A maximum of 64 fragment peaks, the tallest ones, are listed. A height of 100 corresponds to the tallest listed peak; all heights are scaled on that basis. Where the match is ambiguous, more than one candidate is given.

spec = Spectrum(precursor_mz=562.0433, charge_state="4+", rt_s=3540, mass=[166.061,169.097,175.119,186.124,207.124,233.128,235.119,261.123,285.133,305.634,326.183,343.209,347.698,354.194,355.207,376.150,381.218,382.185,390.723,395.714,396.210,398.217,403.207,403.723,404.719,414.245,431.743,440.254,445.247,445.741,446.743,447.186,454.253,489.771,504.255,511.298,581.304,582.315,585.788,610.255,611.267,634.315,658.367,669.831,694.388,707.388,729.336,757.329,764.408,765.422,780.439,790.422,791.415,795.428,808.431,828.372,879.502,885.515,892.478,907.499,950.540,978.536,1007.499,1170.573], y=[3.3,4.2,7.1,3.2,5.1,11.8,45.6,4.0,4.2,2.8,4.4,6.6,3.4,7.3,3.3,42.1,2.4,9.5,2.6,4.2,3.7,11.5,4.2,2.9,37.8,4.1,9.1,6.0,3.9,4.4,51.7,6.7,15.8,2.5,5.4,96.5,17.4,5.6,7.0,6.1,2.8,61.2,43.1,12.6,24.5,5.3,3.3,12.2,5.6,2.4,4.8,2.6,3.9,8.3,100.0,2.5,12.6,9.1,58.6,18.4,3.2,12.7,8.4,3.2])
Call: TPRPELNVAPYDPHFPAPAR
Probability correct: 99%
Formula: C103H153N29O28
Explained intensity: 91%
Bond coverage: 15 of 19
Protein match: Zinc finger protein 710 (ZNF710, Q8N1W2)
Observed mass: 2244.144 Da
Order not fixed by the main ion series: T1-R3, P4-E5, P18-A19
Matched peaks: 169.097 internal AP, 175.119 y1, 207.124 internal PH-CO, 233.128 internal PY-CO, 235.119 internal PH, 261.123 internal PY, 285.133 internal HF, 326.183 y3-NH3, 343.209 y3, 347.698 b6(2+), 355.207 b3, 376.150 internal PYD, 382.185 internal PHF, 395.714 b7-H2O(2+), 396.210 b7-NH3(2+), 398.217 y7(2+), 404.719 b7(2+), 414.245 y4, 445.247 b8-H2O(2+), 445.741 b8-NH3(2+), 446.743 y8(2+), 447.186 internal APYD, 454.253 b8(2+), 489.771 b9(2+), 504.255 y9(2+), 511.298 y5, 581.304 b5, 585.788 y10(2+), 634.315 y11(2+), 658.367 y6, 669.831 y12(2+), 694.388 b6, 707.388 internal PRPELN, 757.329 internal PYDPHF, 780.439 a7, 790.422 b7-H2O, 795.428 y7, 808.431 b7, 879.502 a8, 892.478 y8, 907.499 b8, 950.540 a9, 978.536 b9, 1007.499 y9, 1170.573 y10

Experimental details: The specimen is from Homo sapiens. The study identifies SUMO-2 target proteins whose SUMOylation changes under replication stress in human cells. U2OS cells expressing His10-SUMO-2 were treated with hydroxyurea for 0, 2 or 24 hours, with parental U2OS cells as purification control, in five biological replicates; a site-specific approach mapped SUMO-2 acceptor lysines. The protease here was trypsin. Which fragmentation method? HCD.